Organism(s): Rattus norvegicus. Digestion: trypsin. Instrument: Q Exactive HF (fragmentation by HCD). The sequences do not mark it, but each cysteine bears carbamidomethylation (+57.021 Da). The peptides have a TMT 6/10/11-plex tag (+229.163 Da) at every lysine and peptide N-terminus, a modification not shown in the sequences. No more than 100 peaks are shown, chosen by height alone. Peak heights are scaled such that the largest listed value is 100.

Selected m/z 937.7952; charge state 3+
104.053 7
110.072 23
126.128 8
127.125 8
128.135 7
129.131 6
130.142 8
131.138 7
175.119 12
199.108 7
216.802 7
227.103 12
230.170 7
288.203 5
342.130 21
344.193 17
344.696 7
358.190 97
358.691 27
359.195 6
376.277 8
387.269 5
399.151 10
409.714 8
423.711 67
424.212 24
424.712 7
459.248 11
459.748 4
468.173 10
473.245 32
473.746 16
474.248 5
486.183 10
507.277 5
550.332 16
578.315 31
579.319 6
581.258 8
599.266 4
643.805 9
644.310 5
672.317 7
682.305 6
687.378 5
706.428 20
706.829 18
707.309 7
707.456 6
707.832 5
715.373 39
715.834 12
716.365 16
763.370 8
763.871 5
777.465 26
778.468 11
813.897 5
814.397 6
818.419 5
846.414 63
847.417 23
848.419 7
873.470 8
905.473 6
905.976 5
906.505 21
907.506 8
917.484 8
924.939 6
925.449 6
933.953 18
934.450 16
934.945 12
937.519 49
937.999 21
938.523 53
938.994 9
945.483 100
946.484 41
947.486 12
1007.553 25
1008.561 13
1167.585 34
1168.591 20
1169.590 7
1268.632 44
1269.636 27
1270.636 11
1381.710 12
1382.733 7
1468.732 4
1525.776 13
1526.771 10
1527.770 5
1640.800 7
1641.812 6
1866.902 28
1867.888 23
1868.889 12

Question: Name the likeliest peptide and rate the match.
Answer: YNAHMVPEDGSLTCTEAGVYVLR
Estimated confidence: 99%

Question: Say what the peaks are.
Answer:
* 104.053 = immonium M
* 110.072 = immonium H
* 126.128 = reporter
* 127.125 = reporter
* 128.135 = reporter
* 129.131 = reporter
* 130.142 = reporter
* 131.138 = reporter
* 175.119 = y1
* 199.108 = internal-PE-CO
* 227.103 = internal-PE
* 230.170 = cleaved tag
* 288.203 = y2
* 342.130 = internal-PED
* 358.190 = b4++
* 358.691 = b4++ iso1
* 359.195 = internal-GSLT
* 387.269 = y3
* 399.151 = internal-PEDG
* 423.711 = b5++
* 424.212 = b5++ iso1
* 424.712 = b5++ iso2
* 473.245 = b6++
* 473.746 = b6++ iso1
* 474.248 = b6++ iso2
* 486.183 = internal-PEDGS
* 507.277 = b2
* 550.332 = y4
* 578.315 = b3
* 579.319 = b3 iso1
* 599.266 = internal-PEDGSL
* 643.805 = b9++
* 644.310 = b9++ iso1
* 672.317 = b10++
* 687.378 = a4
* 706.428 = y6
* 706.829 = b11-H2O++
* 715.373 = b4
* 715.834 = b11++
* 763.370 = b12-H2O++
* 763.871 = b12-H2O++ iso1
* 777.465 = y7
* 778.468 = y7 iso1
* 813.897 = b13-H2O++
* 814.397 = b13-NH3++
* 818.419 = a5
* 846.414 = b5
* 847.417 = b5 iso1
* 848.419 = b5 iso2
* 906.505 = y8
* 907.506 = y8 iso1
* 917.484 = a6
* 924.939 = y17-H2O++
* 925.449 = y17-H2O++ iso1
* 933.953 = y17++
* 934.450 = y17++ iso1
* 934.945 = y17++ iso2
* 945.483 = b6
* 946.484 = b6 iso1
* 947.486 = b6 iso2
* 1007.553 = y9
* 1008.561 = y9 iso1
* 1167.585 = y10
* 1168.591 = y10 iso1
* 1169.590 = y10 iso2
* 1268.632 = y11
* 1269.636 = y11 iso1
* 1270.636 = y11 iso2
* 1381.710 = y12
* 1468.732 = y13
* 1525.776 = y14
* 1526.771 = y14 iso1
* 1527.770 = y14 iso2
* 1640.800 = y15
* 1641.812 = y15 iso1
* 1866.902 = y17

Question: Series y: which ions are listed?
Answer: y1, y2, y3, y4, y6, y7, y8, y9, y10, y11, y12, y13, y14, y15 and y17.